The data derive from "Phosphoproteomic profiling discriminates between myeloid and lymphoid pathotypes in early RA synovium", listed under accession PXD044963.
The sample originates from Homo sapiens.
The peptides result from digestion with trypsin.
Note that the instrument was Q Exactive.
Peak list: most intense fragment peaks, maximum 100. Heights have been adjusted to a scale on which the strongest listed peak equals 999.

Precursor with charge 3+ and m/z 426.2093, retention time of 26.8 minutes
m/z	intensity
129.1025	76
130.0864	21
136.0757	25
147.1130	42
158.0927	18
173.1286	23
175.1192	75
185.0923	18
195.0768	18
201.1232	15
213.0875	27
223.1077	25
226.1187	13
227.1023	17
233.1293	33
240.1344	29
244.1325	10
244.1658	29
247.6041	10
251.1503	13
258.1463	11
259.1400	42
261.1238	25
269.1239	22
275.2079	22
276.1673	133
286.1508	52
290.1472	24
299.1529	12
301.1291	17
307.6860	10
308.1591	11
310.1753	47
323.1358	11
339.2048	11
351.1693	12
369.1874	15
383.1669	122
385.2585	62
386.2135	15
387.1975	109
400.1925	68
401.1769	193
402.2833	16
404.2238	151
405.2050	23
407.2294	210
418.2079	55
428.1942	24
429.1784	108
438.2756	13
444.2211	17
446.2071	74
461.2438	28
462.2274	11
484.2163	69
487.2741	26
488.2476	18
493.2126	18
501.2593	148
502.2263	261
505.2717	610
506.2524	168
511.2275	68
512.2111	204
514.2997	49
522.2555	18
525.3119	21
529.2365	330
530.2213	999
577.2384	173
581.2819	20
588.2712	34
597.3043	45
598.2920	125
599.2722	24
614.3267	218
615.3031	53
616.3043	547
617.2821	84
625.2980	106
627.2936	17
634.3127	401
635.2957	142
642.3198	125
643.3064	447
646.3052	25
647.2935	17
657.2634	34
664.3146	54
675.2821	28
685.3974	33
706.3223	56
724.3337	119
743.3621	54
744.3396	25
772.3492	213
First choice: ERDQ(deam)LETQTR
Confidence: 98%
Mods: deamidation on Q4 | Monoisotopic mass: 1275.6055 Da | Precursor error: +0.4 ppm | Explained intensity: 57% | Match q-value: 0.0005 | Source protein: Myocilin (MYOC, Q99972) | Position in protein: 127-136 | Taxon: Homo sapiens | Neutral mass: 1275.606 Da | Order taken from the database: E1-R2
Peak annotations: 158.0927 y1-NH3; 175.1192 y1; 244.1325 y4-H2O++; 259.1400 y2-NH3; 269.1239 b2-NH3; 276.1673 y2; 286.1508 b2; 383.1669 b3-H2O; 386.2135 y3-H2O; 387.1975 y3-NH3; 401.1769 b3; 404.2238 y3; 428.1942 b7-H2O++; 488.2476 y4-NH3; 502.2263 a4; 505.2717 y4; 512.2111 b4-H2O; 530.2213 b4; 616.3043 y5-H2O; 617.2821 y5-NH3; 625.2980 b5-H2O; 634.3127 y5; 643.3064 b5; 772.3492 b6